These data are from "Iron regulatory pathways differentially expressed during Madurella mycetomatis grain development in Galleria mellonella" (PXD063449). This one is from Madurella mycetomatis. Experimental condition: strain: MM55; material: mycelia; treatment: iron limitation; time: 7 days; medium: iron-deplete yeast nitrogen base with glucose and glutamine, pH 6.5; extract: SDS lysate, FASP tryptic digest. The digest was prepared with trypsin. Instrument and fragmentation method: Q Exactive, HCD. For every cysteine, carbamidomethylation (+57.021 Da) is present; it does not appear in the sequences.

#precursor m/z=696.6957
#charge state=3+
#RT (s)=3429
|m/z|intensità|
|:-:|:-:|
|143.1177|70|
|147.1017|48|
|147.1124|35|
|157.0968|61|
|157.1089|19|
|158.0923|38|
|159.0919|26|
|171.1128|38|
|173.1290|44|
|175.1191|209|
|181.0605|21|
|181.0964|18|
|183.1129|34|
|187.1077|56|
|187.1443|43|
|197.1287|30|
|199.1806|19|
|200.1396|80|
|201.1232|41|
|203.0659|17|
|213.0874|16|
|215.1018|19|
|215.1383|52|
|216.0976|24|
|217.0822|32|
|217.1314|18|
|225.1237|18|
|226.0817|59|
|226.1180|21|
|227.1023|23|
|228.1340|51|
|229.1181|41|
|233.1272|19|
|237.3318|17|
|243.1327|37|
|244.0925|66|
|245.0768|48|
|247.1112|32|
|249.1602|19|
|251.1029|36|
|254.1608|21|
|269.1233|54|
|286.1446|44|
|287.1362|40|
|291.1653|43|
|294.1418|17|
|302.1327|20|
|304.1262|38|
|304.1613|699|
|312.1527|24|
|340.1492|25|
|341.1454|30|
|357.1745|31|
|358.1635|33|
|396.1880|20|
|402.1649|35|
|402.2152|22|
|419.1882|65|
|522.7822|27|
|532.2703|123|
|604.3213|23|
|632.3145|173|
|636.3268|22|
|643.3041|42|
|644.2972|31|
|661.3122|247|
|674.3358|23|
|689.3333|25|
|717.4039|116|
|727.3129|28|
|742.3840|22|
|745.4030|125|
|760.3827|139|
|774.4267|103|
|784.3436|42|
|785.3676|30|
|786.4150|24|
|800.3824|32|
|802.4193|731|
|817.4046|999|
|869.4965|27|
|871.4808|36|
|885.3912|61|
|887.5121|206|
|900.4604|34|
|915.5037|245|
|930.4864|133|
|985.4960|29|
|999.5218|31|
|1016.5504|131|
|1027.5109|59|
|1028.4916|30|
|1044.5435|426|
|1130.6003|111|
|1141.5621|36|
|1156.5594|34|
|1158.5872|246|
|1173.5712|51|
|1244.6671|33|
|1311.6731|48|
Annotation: 175.1191 y1; 304.1613 y2; 419.1882 y3; 532.2703 y4; 661.3122 y5; 760.3827 y6; 817.4046 y7; 930.4864 y8; 1173.5712 y10; 254.1608 b2; 632.3145 b6; 745.4030 b7; 802.4193 b8; 915.5037 b9; 1044.5435 b10; 522.7822 b10++; 1158.5872 b11; 157.1089 y1-H2O; 158.0923 y1-NH3; 287.1362 y2-NH3; 402.1649 y3-NH3; 643.3041 y5-H2O; 800.3824 y7-NH3; 1027.5109 b10-NH3; 1141.5621 b11-NH3; 1311.6731 b13-NH3; 604.3213 a6; 717.4039 a7; 774.4267 a8; 887.5121 a9; 1016.5504 a10; 1130.6003 a11; 143.1177 internal-GL-CO; 157.0968 internal-GV; 171.1128 internal-GL; 200.1396 internal-NI-CO; 201.1232 internal-VE-CO; 215.1383 internal-LE-CO; 216.0976 internal-TGG; 217.0822 internal-DE-CO; 225.1237 internal-LE-H2O; 226.0817 internal-EN-H2O; 228.1340 internal-NI; 229.1181 internal-VE; 243.1327 internal-LE; 244.0925 internal-EN; 245.0768 internal-DE; 340.1492 internal-ELD-H2O; 357.1745 internal-LEN; 358.1635 internal-ELD
Interpretation: RPYTGGLGLENIGVELDER [very strong]
Modifications: none; Molecular formula: C90H146N26O31; Precursor error: +0.3 ppm; Measured neutral mass: 2087.065 Da